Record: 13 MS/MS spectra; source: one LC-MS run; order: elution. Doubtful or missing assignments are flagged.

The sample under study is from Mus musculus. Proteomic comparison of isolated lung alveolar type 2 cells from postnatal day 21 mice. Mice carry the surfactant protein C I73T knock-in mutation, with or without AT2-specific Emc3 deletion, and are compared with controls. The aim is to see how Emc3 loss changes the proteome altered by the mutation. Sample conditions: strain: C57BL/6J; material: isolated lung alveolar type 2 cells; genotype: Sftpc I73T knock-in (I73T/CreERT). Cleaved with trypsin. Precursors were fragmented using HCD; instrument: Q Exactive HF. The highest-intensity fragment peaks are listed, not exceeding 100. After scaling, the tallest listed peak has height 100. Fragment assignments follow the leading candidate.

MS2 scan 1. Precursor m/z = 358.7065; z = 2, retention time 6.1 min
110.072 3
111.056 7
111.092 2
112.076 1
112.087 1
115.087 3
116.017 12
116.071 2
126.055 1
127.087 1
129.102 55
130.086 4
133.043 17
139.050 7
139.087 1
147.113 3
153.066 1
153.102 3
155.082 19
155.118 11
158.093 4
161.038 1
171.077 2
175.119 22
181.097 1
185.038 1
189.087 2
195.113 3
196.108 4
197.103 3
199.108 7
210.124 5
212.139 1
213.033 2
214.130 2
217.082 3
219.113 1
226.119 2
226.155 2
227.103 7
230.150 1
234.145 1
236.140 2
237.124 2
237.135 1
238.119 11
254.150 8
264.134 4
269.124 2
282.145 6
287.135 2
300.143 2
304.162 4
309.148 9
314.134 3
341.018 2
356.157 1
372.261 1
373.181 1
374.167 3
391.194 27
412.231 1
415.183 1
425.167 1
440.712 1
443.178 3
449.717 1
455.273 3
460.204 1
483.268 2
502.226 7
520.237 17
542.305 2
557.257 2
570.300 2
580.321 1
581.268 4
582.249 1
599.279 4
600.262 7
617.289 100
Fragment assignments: nothing assigned
Sequence: not identified

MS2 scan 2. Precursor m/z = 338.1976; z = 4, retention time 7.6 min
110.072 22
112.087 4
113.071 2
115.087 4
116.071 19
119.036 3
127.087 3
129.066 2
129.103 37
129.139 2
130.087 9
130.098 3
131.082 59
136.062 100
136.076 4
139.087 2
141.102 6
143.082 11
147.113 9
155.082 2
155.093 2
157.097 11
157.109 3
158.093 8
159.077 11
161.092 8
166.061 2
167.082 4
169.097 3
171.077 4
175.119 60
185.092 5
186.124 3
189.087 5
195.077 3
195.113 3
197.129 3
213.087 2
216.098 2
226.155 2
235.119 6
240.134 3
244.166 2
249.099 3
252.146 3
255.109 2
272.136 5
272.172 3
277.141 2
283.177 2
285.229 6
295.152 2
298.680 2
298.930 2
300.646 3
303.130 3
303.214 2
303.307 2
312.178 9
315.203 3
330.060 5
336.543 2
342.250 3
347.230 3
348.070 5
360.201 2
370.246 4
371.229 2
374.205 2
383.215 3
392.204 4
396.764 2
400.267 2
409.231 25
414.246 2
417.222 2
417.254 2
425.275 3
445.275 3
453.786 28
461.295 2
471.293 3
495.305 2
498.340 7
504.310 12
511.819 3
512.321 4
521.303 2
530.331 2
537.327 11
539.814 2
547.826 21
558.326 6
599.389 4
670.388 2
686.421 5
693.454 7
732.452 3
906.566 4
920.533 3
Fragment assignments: nothing assigned
Sequence: unknown

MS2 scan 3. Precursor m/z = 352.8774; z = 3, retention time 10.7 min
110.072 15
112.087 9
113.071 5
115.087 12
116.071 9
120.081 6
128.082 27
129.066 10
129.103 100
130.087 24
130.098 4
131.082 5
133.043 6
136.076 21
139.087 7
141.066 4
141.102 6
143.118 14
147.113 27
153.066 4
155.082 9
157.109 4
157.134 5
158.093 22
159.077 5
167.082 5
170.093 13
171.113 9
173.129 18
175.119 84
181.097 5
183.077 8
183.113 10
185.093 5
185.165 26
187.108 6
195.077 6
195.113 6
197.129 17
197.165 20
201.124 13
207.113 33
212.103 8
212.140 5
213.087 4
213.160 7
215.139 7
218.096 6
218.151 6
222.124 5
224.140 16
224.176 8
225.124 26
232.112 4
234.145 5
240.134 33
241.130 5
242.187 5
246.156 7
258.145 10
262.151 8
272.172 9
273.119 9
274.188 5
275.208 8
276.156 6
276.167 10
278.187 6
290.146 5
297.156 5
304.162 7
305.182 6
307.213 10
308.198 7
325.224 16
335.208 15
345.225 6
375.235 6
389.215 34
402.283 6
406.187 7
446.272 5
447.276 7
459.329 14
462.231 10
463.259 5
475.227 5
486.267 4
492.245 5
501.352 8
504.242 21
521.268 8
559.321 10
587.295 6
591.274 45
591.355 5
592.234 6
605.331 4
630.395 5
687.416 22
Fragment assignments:
mz,ion
147.113,y1
402.283,y3
501.352,y4
630.395,y5
687.416,y6
171.113,b2
129.103,y1-H2O
130.087,y1-NH3
335.208,y6-H2O 2+
224.140,b3-H2O
143.118,a2
112.087,imm R-NH3
Sequence: VAAQGEVVRK
Assignment confidence: 0.90
Mods: none | Calculated monoisotopic mass: 1055.6087 Da | Cleavages seen: 6 of 9 | Residues whose order the peaks leave open: V1-A2, A3-Q4, V8-R9

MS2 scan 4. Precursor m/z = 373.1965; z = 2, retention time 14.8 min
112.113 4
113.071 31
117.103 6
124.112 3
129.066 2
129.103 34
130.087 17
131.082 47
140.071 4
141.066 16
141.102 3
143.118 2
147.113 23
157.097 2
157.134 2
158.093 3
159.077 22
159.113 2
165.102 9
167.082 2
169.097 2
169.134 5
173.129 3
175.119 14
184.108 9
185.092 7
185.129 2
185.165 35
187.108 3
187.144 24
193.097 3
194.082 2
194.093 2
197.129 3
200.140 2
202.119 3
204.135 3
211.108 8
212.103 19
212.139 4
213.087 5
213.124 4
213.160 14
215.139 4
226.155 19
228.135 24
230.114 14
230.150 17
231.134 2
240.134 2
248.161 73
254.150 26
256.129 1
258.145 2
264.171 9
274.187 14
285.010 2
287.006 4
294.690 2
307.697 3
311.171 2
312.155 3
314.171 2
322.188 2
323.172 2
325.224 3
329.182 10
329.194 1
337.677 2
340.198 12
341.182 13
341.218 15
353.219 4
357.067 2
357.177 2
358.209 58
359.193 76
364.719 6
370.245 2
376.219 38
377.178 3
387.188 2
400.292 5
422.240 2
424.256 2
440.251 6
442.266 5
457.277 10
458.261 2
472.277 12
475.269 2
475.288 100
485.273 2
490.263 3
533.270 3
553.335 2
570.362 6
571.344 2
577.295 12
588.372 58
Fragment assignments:
mz,ion
175.119,y1
377.178,y3
490.263,y4
577.295,y5
337.677,y6 2+
169.097,b2
256.129,b3
158.093,y1-NH3
141.102,a2
228.135,a3
Sequence: APSLSDR
Assignment confidence: 0.50

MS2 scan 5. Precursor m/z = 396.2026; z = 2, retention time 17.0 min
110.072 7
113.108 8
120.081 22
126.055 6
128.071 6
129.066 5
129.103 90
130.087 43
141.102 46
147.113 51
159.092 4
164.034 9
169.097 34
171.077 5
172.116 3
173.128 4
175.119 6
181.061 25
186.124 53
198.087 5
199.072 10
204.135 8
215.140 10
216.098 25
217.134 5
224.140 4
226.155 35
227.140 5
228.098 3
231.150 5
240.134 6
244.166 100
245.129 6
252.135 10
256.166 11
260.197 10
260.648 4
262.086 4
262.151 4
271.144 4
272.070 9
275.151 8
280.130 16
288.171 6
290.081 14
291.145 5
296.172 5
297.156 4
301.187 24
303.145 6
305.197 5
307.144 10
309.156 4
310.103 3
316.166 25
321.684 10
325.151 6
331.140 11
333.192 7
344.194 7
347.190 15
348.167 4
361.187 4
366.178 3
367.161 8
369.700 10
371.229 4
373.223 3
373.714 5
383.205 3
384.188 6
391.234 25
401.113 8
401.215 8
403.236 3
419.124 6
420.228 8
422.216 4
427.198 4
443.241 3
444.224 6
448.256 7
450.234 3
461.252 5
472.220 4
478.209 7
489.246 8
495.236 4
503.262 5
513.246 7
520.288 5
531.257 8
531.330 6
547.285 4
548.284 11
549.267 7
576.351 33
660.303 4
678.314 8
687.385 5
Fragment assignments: nothing assigned
Sequence: unidentified

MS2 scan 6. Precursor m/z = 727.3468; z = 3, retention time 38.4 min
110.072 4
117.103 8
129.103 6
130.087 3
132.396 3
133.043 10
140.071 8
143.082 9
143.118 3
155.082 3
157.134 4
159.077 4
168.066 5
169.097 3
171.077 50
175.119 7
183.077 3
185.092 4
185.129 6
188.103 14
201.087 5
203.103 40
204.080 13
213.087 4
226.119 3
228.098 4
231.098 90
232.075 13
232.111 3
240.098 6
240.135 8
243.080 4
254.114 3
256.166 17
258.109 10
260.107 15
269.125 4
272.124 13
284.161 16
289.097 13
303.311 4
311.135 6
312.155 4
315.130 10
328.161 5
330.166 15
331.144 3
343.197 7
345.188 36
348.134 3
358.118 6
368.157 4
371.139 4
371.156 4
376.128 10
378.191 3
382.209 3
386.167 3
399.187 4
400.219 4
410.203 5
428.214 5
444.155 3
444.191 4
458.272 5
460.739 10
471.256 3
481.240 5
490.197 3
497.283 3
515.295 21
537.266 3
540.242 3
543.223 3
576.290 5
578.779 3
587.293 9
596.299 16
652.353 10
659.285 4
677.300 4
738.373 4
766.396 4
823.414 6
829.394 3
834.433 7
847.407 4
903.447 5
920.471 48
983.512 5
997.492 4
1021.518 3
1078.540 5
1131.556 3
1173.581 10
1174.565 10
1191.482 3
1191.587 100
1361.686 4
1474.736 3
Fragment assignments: nothing assigned
Sequence: not identified

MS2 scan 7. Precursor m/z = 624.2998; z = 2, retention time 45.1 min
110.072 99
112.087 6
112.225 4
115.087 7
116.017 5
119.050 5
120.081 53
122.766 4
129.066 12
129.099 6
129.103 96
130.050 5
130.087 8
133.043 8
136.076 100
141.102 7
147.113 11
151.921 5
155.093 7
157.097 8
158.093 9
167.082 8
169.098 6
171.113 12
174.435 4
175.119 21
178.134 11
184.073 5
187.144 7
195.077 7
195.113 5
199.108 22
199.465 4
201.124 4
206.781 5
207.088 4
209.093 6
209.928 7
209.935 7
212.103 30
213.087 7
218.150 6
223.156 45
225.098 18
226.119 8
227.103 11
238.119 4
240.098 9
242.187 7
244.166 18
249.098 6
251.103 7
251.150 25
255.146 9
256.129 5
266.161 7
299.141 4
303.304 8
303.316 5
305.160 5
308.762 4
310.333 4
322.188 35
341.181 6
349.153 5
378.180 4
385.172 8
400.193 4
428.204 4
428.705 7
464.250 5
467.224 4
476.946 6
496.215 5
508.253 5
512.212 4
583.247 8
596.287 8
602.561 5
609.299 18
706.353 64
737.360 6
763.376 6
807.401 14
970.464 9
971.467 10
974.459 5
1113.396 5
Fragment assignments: nothing assigned
Sequence: unassigned

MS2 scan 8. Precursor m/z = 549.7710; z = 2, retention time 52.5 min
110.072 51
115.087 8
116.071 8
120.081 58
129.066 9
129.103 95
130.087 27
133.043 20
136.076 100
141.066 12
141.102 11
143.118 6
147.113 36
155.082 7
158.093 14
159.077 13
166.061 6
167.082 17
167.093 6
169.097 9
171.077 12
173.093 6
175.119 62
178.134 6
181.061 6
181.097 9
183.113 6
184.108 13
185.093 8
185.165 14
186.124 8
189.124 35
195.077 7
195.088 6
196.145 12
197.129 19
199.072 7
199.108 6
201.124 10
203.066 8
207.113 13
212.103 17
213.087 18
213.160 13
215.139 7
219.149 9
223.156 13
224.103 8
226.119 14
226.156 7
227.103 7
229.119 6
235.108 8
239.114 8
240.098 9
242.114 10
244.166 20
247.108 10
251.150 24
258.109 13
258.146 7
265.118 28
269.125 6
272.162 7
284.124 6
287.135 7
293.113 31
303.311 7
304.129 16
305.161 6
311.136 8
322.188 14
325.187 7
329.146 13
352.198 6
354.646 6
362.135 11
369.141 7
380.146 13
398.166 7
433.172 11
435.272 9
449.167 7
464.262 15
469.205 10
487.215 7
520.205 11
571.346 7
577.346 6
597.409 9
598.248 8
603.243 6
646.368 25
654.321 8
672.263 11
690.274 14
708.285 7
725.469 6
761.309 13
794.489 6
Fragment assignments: nothing assigned
Sequence: no reliable match

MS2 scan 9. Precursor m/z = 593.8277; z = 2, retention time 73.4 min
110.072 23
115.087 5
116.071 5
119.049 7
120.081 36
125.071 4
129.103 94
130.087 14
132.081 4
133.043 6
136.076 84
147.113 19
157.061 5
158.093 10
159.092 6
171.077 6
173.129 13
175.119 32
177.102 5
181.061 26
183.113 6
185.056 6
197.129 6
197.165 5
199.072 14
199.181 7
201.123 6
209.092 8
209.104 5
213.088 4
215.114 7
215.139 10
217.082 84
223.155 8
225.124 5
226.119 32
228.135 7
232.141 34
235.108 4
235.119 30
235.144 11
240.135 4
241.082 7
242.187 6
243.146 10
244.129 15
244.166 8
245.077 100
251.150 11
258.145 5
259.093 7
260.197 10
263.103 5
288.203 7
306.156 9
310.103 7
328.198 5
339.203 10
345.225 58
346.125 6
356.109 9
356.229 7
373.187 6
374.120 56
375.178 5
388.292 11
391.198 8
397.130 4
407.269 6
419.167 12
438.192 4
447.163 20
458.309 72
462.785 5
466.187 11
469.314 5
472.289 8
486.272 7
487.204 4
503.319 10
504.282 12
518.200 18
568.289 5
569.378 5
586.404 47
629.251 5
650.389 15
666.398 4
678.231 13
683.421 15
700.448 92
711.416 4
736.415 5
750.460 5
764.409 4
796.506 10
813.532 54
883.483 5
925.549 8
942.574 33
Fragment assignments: nothing assigned
Sequence: unidentified

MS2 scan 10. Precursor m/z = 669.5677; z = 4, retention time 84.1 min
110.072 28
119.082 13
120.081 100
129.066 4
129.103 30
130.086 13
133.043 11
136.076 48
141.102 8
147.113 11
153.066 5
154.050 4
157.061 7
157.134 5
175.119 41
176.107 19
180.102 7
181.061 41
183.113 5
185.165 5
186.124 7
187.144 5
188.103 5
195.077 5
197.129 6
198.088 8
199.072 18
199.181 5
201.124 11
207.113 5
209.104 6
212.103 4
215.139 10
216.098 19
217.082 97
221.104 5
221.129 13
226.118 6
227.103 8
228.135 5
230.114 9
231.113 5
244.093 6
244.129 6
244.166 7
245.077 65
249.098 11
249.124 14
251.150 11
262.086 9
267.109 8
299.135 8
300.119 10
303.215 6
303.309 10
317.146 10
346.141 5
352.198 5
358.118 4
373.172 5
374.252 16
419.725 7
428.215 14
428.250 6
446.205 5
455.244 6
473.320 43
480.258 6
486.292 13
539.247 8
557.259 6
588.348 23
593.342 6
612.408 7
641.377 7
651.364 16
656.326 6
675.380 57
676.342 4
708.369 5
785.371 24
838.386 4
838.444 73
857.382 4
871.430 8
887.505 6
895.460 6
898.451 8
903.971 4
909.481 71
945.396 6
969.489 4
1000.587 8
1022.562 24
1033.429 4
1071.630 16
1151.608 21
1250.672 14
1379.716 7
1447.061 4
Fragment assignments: nothing assigned
Sequence: no peptide assigned

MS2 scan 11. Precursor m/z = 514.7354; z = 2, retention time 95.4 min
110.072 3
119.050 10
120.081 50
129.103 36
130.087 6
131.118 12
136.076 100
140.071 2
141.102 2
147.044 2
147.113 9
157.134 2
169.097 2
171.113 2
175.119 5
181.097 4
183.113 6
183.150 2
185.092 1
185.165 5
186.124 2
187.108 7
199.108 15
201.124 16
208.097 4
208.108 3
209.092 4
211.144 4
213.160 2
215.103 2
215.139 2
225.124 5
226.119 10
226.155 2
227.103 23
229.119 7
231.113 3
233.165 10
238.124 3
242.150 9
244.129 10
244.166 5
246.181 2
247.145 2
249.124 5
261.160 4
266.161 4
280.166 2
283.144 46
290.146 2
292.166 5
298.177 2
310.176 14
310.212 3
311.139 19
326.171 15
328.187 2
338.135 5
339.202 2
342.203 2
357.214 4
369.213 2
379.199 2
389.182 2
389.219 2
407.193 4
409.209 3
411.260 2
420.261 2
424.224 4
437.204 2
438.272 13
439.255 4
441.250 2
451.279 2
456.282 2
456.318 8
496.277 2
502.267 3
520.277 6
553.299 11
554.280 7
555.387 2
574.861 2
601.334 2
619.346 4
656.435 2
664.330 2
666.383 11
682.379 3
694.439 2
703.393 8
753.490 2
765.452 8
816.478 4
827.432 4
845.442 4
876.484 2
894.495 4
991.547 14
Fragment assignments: nothing assigned
Sequence: unknown

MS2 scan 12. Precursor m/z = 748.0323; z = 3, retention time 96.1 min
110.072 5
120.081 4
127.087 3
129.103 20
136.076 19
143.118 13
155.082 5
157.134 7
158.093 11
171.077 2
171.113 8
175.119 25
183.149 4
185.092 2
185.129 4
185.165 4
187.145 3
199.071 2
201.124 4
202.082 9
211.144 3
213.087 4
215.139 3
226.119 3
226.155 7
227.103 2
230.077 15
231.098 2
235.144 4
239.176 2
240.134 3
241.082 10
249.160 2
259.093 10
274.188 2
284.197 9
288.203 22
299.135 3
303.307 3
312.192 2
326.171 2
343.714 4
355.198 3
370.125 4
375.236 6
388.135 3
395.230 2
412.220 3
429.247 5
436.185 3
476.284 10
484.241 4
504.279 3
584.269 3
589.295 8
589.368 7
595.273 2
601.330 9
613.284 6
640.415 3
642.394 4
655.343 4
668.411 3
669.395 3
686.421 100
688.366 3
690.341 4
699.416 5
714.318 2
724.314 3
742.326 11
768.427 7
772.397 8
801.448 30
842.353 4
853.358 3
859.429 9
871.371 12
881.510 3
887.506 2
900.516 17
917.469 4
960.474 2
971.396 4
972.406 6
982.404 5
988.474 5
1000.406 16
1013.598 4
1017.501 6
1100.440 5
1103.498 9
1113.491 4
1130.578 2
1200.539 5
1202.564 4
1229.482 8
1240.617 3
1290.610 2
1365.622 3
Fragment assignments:
mz,ion
175.119,y1
288.203,y2
375.236,y3
259.093,b2
613.284,b6
742.326,b7
158.093,y1-NH3
688.366,y6-H2O
241.082,b2-H2O
595.273,b6-H2O
724.314,b7-H2O
231.098,a2
110.072,imm H
Sequence: EESAPVESQGQLPSPHHGSLR
Assignment confidence: 0.45

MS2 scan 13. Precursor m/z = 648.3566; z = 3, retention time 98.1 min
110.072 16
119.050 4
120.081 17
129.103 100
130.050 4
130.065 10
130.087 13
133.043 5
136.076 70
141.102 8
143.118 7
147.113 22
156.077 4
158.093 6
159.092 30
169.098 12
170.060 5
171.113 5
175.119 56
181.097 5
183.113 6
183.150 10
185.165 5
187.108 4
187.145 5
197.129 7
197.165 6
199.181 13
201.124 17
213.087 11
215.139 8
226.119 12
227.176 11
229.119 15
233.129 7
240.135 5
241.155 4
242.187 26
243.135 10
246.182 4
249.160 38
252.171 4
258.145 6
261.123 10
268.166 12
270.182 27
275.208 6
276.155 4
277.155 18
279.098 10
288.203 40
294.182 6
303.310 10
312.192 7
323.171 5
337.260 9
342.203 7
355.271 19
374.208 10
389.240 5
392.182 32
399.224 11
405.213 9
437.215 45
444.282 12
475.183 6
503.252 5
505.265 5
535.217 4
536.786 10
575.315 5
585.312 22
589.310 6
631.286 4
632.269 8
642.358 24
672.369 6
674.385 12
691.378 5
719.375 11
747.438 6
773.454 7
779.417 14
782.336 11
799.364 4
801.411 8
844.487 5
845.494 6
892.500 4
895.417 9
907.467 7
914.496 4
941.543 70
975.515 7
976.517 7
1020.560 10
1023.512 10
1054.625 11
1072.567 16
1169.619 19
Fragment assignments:
mz,ion
147.113,y1
275.208,y2
975.515,y9
1072.567,y10
536.786,y10 2+
1169.619,y11
585.312,y11 2+
277.155,b2
392.182,b3
505.265,b4
129.103,y1-H2O
130.087,y1-NH3
249.160,a2
642.358,precursor-H2O 3+
226.119,PGA internal
270.182,LGV internal
294.182,VPP internal
323.171,PPGA internal
342.203,DIL internal
399.224,DILG internal
136.076,imm Y
976.517,y9 isotope
Sequence: LYDILGVPPGASENELKK
Assignment confidence: 0.90
Mods: none | Calculated monoisotopic mass: 1942.0411 Da | Cleavages seen: 8 of 17 | Residues whose order the peaks leave open: L1-Y2, L5-V7, G10-L16